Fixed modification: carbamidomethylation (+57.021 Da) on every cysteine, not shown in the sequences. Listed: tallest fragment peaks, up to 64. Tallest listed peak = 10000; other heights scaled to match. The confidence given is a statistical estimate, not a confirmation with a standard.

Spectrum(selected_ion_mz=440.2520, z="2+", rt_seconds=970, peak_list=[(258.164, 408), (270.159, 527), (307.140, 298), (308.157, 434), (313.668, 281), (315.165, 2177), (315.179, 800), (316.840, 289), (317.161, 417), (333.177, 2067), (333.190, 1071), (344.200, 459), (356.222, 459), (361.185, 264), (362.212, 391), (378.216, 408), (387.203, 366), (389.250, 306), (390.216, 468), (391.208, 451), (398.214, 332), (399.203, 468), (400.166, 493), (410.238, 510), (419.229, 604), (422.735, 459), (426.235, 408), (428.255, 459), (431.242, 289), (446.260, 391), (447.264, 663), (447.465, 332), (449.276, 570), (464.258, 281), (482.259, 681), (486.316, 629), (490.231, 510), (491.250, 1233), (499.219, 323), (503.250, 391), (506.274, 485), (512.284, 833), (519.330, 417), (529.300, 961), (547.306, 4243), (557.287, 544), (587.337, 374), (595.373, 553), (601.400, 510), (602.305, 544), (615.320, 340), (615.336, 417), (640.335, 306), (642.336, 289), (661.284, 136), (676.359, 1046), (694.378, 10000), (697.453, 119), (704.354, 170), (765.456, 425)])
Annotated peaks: 333.177 y(3); 446.260 y(4); 547.306 y(5); 694.378 y(6); 333.190 b(3); 676.359 b(6); 315.165 y(3)-H2O; 428.255 y(4)-H2O; 529.300 y(5)-H2O; 315.179 b(3)-H2O; 431.242 parent-H2O++; 491.250 int FTLE
Peptide call: GKFTLEGK, 0.99
Modified residues: none
Molecular formula: C40H66N10O12
Backbone bonds with an ion: 5 of 7
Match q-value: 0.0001
Species: Flavobacterium johnsoniae
Observed mass: 878.489 Da
Order not fixed by the main ion series: G1-K2, G7-K8

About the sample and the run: Source organism: Flavobacterium johnsoniae. Experimental condition: medium: CYE medium. The proteins were cleaved with trypsin. Spectra were acquired on timsTOF Pro.